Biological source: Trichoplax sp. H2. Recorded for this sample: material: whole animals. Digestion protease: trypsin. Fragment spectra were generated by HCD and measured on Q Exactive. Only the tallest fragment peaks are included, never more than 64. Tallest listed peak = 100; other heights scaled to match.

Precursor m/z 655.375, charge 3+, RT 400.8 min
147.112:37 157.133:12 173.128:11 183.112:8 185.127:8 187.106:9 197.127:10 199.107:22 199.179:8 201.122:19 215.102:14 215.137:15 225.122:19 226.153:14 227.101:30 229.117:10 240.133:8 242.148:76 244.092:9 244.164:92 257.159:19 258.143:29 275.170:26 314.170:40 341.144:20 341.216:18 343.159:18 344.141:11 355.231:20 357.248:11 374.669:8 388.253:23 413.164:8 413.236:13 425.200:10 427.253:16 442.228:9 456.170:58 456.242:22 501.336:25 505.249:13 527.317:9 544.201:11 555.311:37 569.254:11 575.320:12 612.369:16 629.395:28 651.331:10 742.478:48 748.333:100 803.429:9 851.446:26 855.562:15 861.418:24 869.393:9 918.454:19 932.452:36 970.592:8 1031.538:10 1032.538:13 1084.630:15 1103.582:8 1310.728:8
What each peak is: [(147.112, "y1"), (225.122, "b2-NH3"), (242.148, "b2"), (257.159, "y2-H2O"), (258.143, "y2-NH3"), (275.170, "y2"), (314.170, "int VDV"), (341.144, "int PEN"), (341.216, "b3"), (343.159, "int QVD"), (355.231, "int LLQ"), (388.253, "y3"), (413.236, "int VDVV"), (442.228, "int QVDV"), (456.170, "int PEND"), (456.242, "b4"), (501.336, "y4"), (527.317, "a5"), (555.311, "b5"), (569.254, "int PENDL"), (612.369, "y5-NH3"), (629.395, "y5"), (742.478, "y6"), (855.562, "y7"), (970.592, "y8"), (1084.630, "y9"), (1310.728, "y11")]
Leading candidate: LQVDVVPENDLLQLIQK, confident, 99%
Modifications: none | Theoretical neutral mass: 1963.0990 Da | Explained intensity: 50% | Bonds covered: 14 of 16 | Protein match: Dolichyl-diphosphooligosaccharide--protein glycosyltransferase subunit 2 (TRIADDRAFT_64329, B3SAA0) | Order not fixed by the main ion series: L1-Q2, P7-E8